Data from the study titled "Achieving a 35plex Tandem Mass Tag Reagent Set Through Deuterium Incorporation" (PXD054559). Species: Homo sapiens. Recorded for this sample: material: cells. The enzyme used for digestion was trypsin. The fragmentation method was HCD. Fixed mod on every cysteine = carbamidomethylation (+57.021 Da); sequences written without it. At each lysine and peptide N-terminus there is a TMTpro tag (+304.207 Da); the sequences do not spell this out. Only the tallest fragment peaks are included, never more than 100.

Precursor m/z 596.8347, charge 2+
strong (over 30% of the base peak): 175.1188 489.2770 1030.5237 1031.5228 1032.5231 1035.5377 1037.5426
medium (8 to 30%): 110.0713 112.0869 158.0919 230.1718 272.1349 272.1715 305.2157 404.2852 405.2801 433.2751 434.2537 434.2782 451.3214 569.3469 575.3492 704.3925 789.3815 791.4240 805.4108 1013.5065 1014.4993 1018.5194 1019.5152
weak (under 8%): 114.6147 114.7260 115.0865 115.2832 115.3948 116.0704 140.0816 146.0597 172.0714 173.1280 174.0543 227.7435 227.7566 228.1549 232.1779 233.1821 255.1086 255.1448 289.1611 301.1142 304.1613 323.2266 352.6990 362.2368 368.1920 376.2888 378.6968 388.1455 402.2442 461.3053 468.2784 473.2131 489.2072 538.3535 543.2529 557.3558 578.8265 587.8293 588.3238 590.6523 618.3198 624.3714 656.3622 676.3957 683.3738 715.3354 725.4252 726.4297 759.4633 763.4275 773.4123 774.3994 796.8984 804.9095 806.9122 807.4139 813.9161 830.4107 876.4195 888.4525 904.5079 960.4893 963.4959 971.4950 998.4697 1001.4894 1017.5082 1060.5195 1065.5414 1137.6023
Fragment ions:
112.0869 R-NH3 immonium
158.0919 y1-NH3
175.1188 y1
272.1349 y2-NH3
289.1611 y2
301.1142 int GNE
305.2157 tag ion
376.2888 a1
388.1455 int GNES
402.2442 y3
404.2852 b1
461.3053 b2
489.2770 y4
575.3492 b3
587.8293 precursor-H2O 2+
588.3238 precursor-NH3 2+
618.3198 y5
676.3957 a4
704.3925 b4
715.3354 y6-NH3
763.4275 a5
773.4123 b5-H2O
774.3994 b5-NH3
789.3815 y7
791.4240 b5
904.5079 b6
Best hit: VGNESLNR
P(correct): 99%
Mods: only the fixed ones
Formula: C43[13C]7H86N14[15N]2O17
Protein: DNA-directed RNA polymerase I subunit RPA49 (POLR1E, Q9GZS1)
Observed mass: 1191.655 Da
Stretches of unproven order: none